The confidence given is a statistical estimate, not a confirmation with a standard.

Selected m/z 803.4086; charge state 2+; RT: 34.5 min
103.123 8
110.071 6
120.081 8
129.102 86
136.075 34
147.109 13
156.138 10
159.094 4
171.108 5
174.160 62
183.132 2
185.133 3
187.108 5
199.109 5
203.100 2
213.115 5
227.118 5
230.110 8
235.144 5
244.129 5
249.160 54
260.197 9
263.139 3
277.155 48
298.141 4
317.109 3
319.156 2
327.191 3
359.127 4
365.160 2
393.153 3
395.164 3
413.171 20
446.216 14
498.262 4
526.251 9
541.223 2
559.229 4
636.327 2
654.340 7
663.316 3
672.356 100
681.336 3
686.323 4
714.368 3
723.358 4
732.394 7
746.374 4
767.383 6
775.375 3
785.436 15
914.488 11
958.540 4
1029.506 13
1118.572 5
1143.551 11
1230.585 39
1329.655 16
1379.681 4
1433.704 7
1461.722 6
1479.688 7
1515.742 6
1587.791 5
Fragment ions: 129.10 y1-H2O, 136.08 imm Y, 187.11 internal-VS, 235.14 internal-YV-CO, 249.16 a2, 260.20 y2, 263.14 internal-YV, 277.16 b2, 298.14 internal-PEA, 317.11 internal-SND, 526.25 internal-PEADL, 654.34 y6-H2O, 672.36 y6, 785.44 y7, 914.49 y8, 1029.51 y9, 1143.55 y10, 1230.59 y11, 1329.66 y12
Leading candidate: LYVSNDEIPEADLK
Conf.: 90%
Modifications: none | Elemental formula: C71H112N16O26 | Monoisotopic mass: 1604.7934 Da | Error: +5.8 ppm | Matched intensity: 61% | Backbone bonds with an ion: 8 of 13 | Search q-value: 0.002 | Measured neutral mass: 1604.803 Da | Order not fixed by the main ion series: L1-Y2, P9-D12, L13-K14

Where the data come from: The peptides come from proteins digested with trypsin.